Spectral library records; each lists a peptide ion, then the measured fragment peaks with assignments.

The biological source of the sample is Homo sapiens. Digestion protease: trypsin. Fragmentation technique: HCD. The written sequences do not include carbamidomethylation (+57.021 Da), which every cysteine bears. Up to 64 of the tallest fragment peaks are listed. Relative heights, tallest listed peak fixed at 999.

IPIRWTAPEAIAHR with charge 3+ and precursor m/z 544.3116
1135.626|104 [b10]  1064.585|75 [b9]  1022.547|61
951.495|74  864.473|67 [y8]  854.424|311
838.497|954 [b7]  810.503|201 [a7]  797.356|85
794.447|472  793.434|787 [y7]  767.462|152 [b6]
759.925|571  759.412|585  758.380|86
757.359|69  745.400|99  725.413|436 [int. PIRWTA]
711.398|162 [y12^2 iso1]  710.900|129 [y12^2]  707.401|94
702.365|206  696.381|401 [y6]  654.361|105
574.306|99  568.821|68  567.338|999 [y5]
532.800|60 [b9^2]  515.265|134  511.778|97
506.954|138 [y13^3 iso1]  506.620|102 [y13^3]  496.301|564 [y4]
476.259|60  427.715|252  411.729|214
406.691|201  405.754|85  400.187|236
397.221|939 [y7^2]  383.698|64  383.216|765 [y3]
379.208|95  377.193|65  314.126|77
312.179|222 [y2]  298.141|281 [int. APE]  283.142|68
242.150|145  235.108|207  227.103|376 [int. PE]
211.145|125 [b2]  207.114|978  199.109|200 [int. PE-28]
183.150|115 [a2]  175.120|299 [y1]  159.092|62 [imm. W]
157.134|79  155.082|68  154.074|92
136.076|80  130.066|88  129.103|80
120.081|237
Probability: 99%

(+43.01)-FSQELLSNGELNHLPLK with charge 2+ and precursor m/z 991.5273
1868.994|107  1625.796|139 [b14]  1588.901|88
1576.885|131 [y14]  1512.717|90 [b13]  1447.827|289 [y13]
1352.796|123  1344.725|95  1340.807|86
1334.742|578 [y12]  1317.721|133 [y12-17]  1305.672|83
1245.723|306  1239.708|258  1221.656|907 [y11]
1204.634|168 [y11-17]  1172.636|95  1168.669|301
1134.624|315 [y10]  1101.599|371  1091.584|99
1059.550|86  1020.588|223 [y9]  988.504|110
978.501|218  974.547|87  970.019|119
912.553|90  896.485|115 [y16^2]  865.412|417
837.427|121  834.523|122 [y7]  825.454|111
804.382|186 [b14-18^2]  778.386|95  761.379|94 [b6]
752.334|97  721.437|125 [y6]  664.340|123
648.297|387 [b5]  607.401|92 [y5]  605.292|96
590.302|96  535.215|999 [b4]  518.187|131 [b4-17]
517.206|86 [b4-18]  492.210|168  470.334|210 [y4]
458.227|155 [int. SQEL]  406.171|167 [b3]  402.234|131
389.148|86 [b3-17]  388.159|133 [b3-18]  371.193|86 [int. QEL]
365.194|96 [int. LNH]  357.250|696 [y3]  345.140|433 [int. SQE]
263.139|170  258.108|152 [int. QE]  249.159|99
216.098|207 [int. SQ]  211.144|85 [int. LP]  191.082|172 [b1]
183.150|86 [int. LP-28]
Probability: 99%

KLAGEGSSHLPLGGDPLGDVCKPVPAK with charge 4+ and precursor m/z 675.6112
1405.702|74  1280.700|196 [y12]  1070.563|232 [y10]
1013.541|76 [y9]  980.511|453 [b10]  952.525|77 [a10]
905.470|72  901.949|105  898.534|86
897.437|68  867.432|324 [b9]  860.458|650 [y17^2]
849.413|64 [b9-18]  822.410|102  820.417|89
811.929|138 [y16^2]  799.445|147 [y7]  796.404|65 [y24^3]
790.908|67  782.380|73  775.377|66
755.388|251 [y15^2]  739.335|116  730.372|182 [b8]
712.353|84  710.363|356 [b15^2]  659.350|77
640.855|400 [y12^2]  639.419|71 [y6]  619.296|82
614.322|70  573.974|223 [y17^3]  511.325|192 [y5]
500.301|65  490.759|266 [b10^2]  476.765|164
440.213|490 [int. PLGGD]  434.218|570 [b9^2]  425.215|144 [b9-18^2]
420.221|394  383.191|67 [int. GDPL]  315.202|636 [y3]
274.119|72  227.175|106  218.151|85 [y2]
213.159|73  211.144|170 [int. LP]  207.112|175
201.123|106 [y2-17]  199.180|272  187.107|65
185.165|167  183.149|314 [int. LP-28]  175.119|124
169.133|78  147.113|294 [y1]  136.076|192
130.086|146 [y1-17]  130.065|78  129.102|999 [y1-18]
120.081|148  110.071|552 [imm. H]  102.055|97 [imm. E]
101.071|113
Probability: 99%